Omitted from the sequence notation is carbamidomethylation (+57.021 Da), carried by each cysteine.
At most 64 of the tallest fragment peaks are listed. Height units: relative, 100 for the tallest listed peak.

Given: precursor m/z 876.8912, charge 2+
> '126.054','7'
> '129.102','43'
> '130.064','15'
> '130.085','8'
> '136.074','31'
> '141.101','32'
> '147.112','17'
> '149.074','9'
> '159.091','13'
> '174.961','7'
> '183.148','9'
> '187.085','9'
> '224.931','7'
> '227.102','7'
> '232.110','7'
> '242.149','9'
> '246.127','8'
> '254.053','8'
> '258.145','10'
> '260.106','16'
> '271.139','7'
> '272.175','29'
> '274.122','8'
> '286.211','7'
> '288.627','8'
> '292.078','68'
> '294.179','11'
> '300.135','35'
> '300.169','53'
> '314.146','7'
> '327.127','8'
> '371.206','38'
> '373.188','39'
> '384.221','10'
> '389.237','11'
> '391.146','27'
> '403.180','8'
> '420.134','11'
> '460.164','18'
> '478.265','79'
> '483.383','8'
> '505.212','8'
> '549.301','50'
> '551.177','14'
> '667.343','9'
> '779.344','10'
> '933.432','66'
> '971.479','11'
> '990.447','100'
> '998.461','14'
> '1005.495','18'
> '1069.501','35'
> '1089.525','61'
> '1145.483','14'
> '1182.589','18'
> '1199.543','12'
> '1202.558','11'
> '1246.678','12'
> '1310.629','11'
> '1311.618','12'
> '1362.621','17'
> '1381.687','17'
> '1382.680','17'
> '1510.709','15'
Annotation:
* 129.10 = y1-H2O
* 130.09 = y1-NH3
* 147.11 = y1
* 232.11 = int. CV-CO
* 246.13 = int. CI-CO
* 260.11 = int. CV
* 274.12 = int. CI
* 292.08 = b2
* 294.18 = y2
* 327.13 = int. GPGD
* 373.19 = int. VCI
* 391.15 = b3
* 420.13 = int. CVC
* 478.27 = y4
* 549.30 = y5
* 551.18 = b4
* 779.34 = y7
* 933.43 = y9
* 990.45 = y10
* 1089.53 = y11
* 1362.62 = y13
Top hit: MCVCIVGPGDDAPSFK
Posterior probability: 0.99
Explained intensity: 51%
Bond coverage: 11 of 15
Observed mass: 1751.768 Da
Residues the ladder does not order: M1-C2, P8-G9, P13-S14
Likely interfering peptide: LWAAQIANGM(+15.99)QYLEK (2+, m/z 876.45): b2 300.17, b3 371.21, y3 389.24, y8 998.46, y9 1069.50, y11 1310.63

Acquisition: The biological source of the sample is Mytilus edulis. Recorded for this sample: material: digestive gland mitochondria; extract: phosphoprotein enrichment; treatment: normoxic control. The proteins were cleaved with trypsin. The data come from Q Exactive.